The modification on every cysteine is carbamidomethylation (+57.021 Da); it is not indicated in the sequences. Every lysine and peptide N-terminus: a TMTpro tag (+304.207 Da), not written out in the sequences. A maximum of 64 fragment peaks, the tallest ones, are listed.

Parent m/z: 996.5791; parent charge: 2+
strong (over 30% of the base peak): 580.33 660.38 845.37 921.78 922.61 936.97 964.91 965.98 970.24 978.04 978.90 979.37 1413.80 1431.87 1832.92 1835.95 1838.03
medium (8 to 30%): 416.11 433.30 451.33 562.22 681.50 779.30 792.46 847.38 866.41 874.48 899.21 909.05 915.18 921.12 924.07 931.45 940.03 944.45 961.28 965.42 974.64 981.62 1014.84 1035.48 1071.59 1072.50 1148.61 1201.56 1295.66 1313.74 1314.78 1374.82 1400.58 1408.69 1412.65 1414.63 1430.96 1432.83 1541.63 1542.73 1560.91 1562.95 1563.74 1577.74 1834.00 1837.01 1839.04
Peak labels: y1 451.33; y2 580.33; y4 792.46; b2 562.22; b5 845.37; b7 1071.59; b9 1313.74; b10 1412.65; y10-NH3 1413.80; b9-H2O 1295.66; b1 or y1-H2O 433.30; y10-NH3 M+1 1414.63
Peptide: QEGPELLELVEK, almost certain
Theoretical neutral mass: 1991.1436 Da
Error: +0.0 ppm
Matched intensity: 19%
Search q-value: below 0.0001
From protein: Phosphoenolpyruvate carboxylase (ppc, A0A291Q9V6)
Location: 40-51
Order taken from the database: Q1-E2, G3-E5

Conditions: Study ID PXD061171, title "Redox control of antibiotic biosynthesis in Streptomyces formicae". Species sampled: Streptomyces formicae. Cleaved with trypsin. Instrument: Orbitrap Eclipse; fragmentation: CID. Fragment masses are of low resolution, good to about 0.5 m/z.